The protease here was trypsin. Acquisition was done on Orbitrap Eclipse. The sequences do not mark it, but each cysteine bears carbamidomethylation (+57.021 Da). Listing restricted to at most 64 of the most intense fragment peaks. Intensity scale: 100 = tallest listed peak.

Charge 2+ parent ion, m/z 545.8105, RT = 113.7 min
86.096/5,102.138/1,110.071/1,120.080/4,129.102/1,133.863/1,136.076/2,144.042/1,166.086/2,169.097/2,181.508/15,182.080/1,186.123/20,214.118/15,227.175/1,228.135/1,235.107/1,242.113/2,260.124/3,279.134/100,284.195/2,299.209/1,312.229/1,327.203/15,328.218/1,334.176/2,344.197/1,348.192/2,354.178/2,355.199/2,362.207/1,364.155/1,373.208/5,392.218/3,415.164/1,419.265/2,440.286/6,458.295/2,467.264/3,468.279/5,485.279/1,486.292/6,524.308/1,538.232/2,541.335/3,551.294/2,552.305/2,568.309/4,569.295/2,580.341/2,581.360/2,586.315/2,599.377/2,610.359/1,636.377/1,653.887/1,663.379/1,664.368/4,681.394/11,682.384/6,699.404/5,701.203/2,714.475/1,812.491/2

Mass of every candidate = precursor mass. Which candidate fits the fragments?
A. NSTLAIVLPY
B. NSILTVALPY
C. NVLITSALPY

C, peptide NVLITSALPY. Per candidate, the matched b and y ions number 5 for A, 6 for B and 9 for C.

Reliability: 99%
Marked peaks:
279.134: y2
186.123: a2
327.203: b3
214.118: b2
681.394: b7-H2O
440.286: b4
682.384: b7-NH3
86.096: immonium L/I
373.208: int. ITSA
699.404: b7
392.218: y3
541.335: b5
260.124: int. TSA
136.076: immonium Y
812.491: b8
242.113: int. TSA-H2O
299.209: a3
610.359: b6-H2O
524.308: b5-NH3
182.080: y1
227.175: int. LI